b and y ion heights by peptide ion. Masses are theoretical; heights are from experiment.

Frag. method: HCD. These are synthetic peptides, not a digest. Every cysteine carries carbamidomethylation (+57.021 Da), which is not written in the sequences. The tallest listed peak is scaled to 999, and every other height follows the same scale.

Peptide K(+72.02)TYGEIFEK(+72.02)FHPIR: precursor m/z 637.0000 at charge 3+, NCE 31
<pre>
MZ 385.256, intensity 999, id y3;
MZ 522.315, intensity 469, id y4;
MZ 1145.610, intensity 427, id y8;
MZ 302.171, intensity 375, id b2;
MZ 669.383, intensity 326, id y5;
MZ 804.414, intensity 302, id y12++;
MZ 175.119, intensity 288, id y1;
MZ 722.883, intensity 262, id y11++;
MZ 998.542, intensity 262, id y7;
MZ 869.499, intensity 254, id y6;
MZ 435.253, intensity 156, id y6++;
MZ 573.309, intensity 143, id y8++;
MZ 629.851, intensity 123, id y9++;
MZ 465.234, intensity 103, id b3;
MZ 854.938, intensity 93, id y13++;
MZ 1258.694, intensity 91, id y9;
MZ 1444.758, intensity 64, id y11;
MZ 288.203, intensity 59, id y2;
MZ 261.661, intensity 54, id y4++;
MZ 651.298, intensity 49, id b5;
MZ 694.372, intensity 44, id y10++;
MZ 499.775, intensity 44, id y7++;
MZ 522.256, intensity 26, id b4;
MZ 764.383, intensity 26, id b6;
MZ 1387.737, intensity 16, id y10;
MZ 335.195, intensity 15, id y5++;
MZ 1040.494, intensity 10, id b8;
MZ 911.451, intensity 9, id b7;
MZ 620.808, intensity 8, id b9++;
MZ 193.132, intensity 4, id y3++;
MZ 762.872, intensity 2, id b11++;
MZ 1607.822, intensity 1, id y12;
MZ 1240.610, intensity 1, id b9
</pre>

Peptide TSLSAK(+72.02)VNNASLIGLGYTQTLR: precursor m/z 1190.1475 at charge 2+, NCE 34
<pre>
MZ 1008.547, intensity 999, id y9;
MZ 1620.870, intensity 626, id y15;
MZ 1321.747, intensity 548, id y12;
MZ 1121.631, intensity 454, id y10;
MZ 1719.939, intensity 405, id y16;
MZ 175.119, intensity 383, id y1;
MZ 838.442, intensity 378, id y7;
MZ 1506.828, intensity 296, id y14;
MZ 1392.785, intensity 211, id y13;
MZ 460.240, intensity 165, id b5;
MZ 1234.715, intensity 158, id y11;
MZ 618.357, intensity 130, id y5;
MZ 1428.769, intensity 118, id b14;
MZ 288.203, intensity 112, id y2;
MZ 951.526, intensity 93, id y8;
MZ 389.251, intensity 91, id y3;
MZ 302.171, intensity 89, id b3;
MZ 781.420, intensity 74, id y6;
MZ 189.087, intensity 67, id b2;
MZ 660.356, intensity 66, id b6
</pre>

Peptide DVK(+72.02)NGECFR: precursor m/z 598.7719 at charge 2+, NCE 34
<pre>
MZ 175.119, intensity 999, id y1;
MZ 415.219, intensity 619, id b3;
MZ 1022.425, intensity 606, id b8;
MZ 215.103, intensity 446, id b2;
MZ 668.282, intensity 401, id y5;
MZ 322.187, intensity 357, id y2;
MZ 358.167, intensity 62, id b6++;
MZ 529.262, intensity 34, id b4
</pre>

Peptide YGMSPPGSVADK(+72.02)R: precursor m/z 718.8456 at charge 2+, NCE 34
<pre>
MZ 499.767, intensity 999, id y9++;
MZ 901.474, intensity 673, id y8;
MZ 998.527, intensity 639, id y9;
MZ 375.235, intensity 507, id y2;
MZ 451.241, intensity 262, id y8++;
MZ 804.421, intensity 185, id y7;
MZ 1085.559, intensity 157, id y10;
MZ 221.092, intensity 156, id b2;
MZ 175.119, intensity 139, id y1;
MZ 561.299, intensity 53, id y4;
MZ 439.165, intensity 52, id b4;
MZ 747.400, intensity 46, id y6;
MZ 660.367, intensity 43, id y5;
MZ 352.133, intensity 40, id b3;
MZ 1273.620, intensity 30, id y12;
MZ 490.262, intensity 29, id y3;
MZ 1216.599, intensity 25, id y11;
MZ 543.283, intensity 24, id y10++
</pre>

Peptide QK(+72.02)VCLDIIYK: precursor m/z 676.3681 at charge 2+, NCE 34
<pre>
MZ 310.176, intensity 999, id y2;
MZ 147.113, intensity 499, id y1;
MZ 423.260, intensity 395, id y3;
MZ 329.182, intensity 344, id b2;
MZ 764.455, intensity 307, id y6;
MZ 651.371, intensity 269, id y5;
MZ 536.344, intensity 255, id y4;
MZ 428.250, intensity 122, id b3
</pre>

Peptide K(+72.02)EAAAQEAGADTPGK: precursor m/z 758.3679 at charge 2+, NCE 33
<pre>
MZ 401.203, intensity 999, id b3;
MZ 301.187, intensity 965, id y3;
MZ 330.166, intensity 651, id b2;
MZ 1186.570, intensity 572, id y13;
MZ 1044.496, intensity 507, id y11;
MZ 402.235, intensity 430, id y4;
MZ 1115.533, intensity 339, id y12;
MZ 716.357, intensity 335, id y8;
MZ 845.400, intensity 319, id y9;
MZ 645.320, intensity 295, id y7;
MZ 147.113, intensity 272, id y1;
MZ 472.240, intensity 263, id b4;
MZ 973.458, intensity 230, id y10;
MZ 800.378, intensity 230, id b7;
MZ 204.134, intensity 195, id y2;
MZ 517.262, intensity 139, id y5;
MZ 1315.612, intensity 126, id y14;
MZ 588.299, intensity 80, id y6;
MZ 543.277, intensity 79, id b5;
MZ 671.336, intensity 45, id b6;
MZ 871.416, intensity 27, id b8;
MZ 658.310, intensity 21, id y14++
</pre>

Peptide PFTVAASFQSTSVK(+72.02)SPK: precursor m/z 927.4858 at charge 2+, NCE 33
<pre>
MZ 346.176, intensity 999, id b3;
MZ 1338.690, intensity 756, id y12;
MZ 1267.653, intensity 728, id y11;
MZ 245.128, intensity 713, id b2;
MZ 1409.727, intensity 699, id y13;
MZ 531.314, intensity 436, id y4;
MZ 905.494, intensity 431, id y8;
MZ 244.166, intensity 401, id y2;
MZ 1180.621, intensity 398, id y10;
MZ 331.198, intensity 379, id y3;
MZ 1033.552, intensity 334, id y9;
MZ 1508.796, intensity 268, id y14;
MZ 445.245, intensity 243, id b4;
MZ 1609.843, intensity 235, id y15;
MZ 516.282, intensity 201, id b5;
MZ 818.462, intensity 176, id y7;
MZ 717.414, intensity 162, id y6;
MZ 630.382, intensity 142, id y5;
MZ 587.319, intensity 118, id b6;
MZ 147.113, intensity 108, id y1;
MZ 674.351, intensity 39, id b7;
MZ 1756.912, intensity 36, id y16;
MZ 949.478, intensity 31, id b9
</pre>